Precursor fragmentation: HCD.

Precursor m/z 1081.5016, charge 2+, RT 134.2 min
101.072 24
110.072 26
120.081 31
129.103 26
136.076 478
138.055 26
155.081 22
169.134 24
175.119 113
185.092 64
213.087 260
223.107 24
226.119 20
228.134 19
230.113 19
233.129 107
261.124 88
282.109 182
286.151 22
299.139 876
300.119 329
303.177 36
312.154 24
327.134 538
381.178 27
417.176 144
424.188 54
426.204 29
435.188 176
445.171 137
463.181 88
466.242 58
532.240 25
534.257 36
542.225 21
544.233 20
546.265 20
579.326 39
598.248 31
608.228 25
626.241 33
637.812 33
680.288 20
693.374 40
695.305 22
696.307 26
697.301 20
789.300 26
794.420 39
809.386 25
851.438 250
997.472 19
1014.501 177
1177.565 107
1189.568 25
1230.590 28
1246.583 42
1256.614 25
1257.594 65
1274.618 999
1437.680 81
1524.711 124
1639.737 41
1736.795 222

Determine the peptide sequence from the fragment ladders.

Converting the precursor at m/z 1081.5016 (2+) to neutral mass gives 2160.989 Da.

The y ions, taken from the C-terminus, build up from water plus a proton (19.018):
y1 175.119: +156.101 = R
y2 303.177: +128.058 = Q
y3 466.242: +163.065 = Y
y4 579.326: +113.084 = L/I
y5 693.374: +114.048 = N
y6 794.420: +101.046 = T
y7 851.438: +57.018 = G
y8 1014.501: +163.063 = Y
y9 1177.565: +163.064 = Y
y10 1274.618: +97.053 = P
y11 1437.680: +163.062 = Y
y12 1524.711: +87.031 = S
y13 1639.737: +115.026 = a mass that would fit D
y14 1736.795: +97.058 = P
Gap from the last y ion to MH+: 425.20 = a gap, left open

Reading from the N-terminal end, the b series starts at a proton (1.007):
b2 327.134: +326.127 = a mass that would fit Y + Y
b3 426.204: +99.070 = V

Reading, N- to C-terminus: <326.127>VP<115.026>SYPYYGTNLYQR (unresolved stretches are given as masses). I and L are not distinguished.

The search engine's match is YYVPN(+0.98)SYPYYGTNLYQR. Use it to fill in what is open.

YY weighs 326.127, for the gap of 326.127.
N(+0.98) weighs 115.027, for the gap of 115.026.
Calculated mass 2160.979 Da; observed 2160.989 Da.

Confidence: very strong
Assigned peaks: 175.12 is y1, 303.18 is y2, 466.24 is y3, 579.33 is y4, 693.37 is y5, 794.42 is y6, 851.44 is y7, 1014.50 is y8, 1177.57 is y9, 1274.62 is y10, 637.81 is y10 2+, 1437.68 is y11, 1524.71 is y12, 1639.74 is y13, 1736.80 is y14, 327.13 is b2, 426.20 is b3, 286.15 is y2-NH3, 997.47 is y8-NH3, 1256.61 is y10-H2O, 1257.59 is y10-NH3, 299.14 is a2, 185.09 is internal-PN(+0.98)-CO, 213.09 is internal-PN(+0.98), 228.13 is internal-NL, 233.13 is internal-YP-CO, 261.12 is internal-YP, 282.11 is internal-PN(+0.98)S-H2O, 300.12 is internal-PN(+0.98)S, 312.15 is internal-VPN(+0.98), 424.19 is internal-YPY, 463.18 is internal-PN(+0.98)SY, 101.07 is Q immonium, 136.08 is Y immonium